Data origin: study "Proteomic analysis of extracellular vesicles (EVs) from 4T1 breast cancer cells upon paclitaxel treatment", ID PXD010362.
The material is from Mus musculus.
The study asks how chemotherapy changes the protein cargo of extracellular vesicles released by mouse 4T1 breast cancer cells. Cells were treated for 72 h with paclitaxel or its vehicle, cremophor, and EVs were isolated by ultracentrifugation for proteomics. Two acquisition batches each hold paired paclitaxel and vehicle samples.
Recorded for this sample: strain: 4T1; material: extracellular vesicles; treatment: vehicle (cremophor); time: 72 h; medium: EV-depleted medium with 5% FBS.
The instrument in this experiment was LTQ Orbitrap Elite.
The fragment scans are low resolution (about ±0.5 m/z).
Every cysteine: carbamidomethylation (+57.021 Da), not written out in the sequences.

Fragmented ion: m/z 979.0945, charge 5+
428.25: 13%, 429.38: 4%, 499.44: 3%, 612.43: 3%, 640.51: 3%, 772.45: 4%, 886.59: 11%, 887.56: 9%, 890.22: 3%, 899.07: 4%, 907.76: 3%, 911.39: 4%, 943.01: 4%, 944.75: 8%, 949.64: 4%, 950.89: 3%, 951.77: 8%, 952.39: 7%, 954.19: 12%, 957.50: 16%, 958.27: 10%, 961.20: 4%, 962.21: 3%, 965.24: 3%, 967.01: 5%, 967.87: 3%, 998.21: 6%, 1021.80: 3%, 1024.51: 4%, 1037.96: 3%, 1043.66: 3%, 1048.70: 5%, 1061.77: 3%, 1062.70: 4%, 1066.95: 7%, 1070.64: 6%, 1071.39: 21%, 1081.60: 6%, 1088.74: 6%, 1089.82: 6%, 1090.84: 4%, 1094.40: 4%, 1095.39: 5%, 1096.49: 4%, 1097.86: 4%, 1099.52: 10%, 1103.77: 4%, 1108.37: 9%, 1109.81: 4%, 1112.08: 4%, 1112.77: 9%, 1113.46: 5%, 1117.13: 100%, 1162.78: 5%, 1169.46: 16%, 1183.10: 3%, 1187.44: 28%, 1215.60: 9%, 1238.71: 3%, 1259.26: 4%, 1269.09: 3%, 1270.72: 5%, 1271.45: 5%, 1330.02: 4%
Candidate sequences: unassigned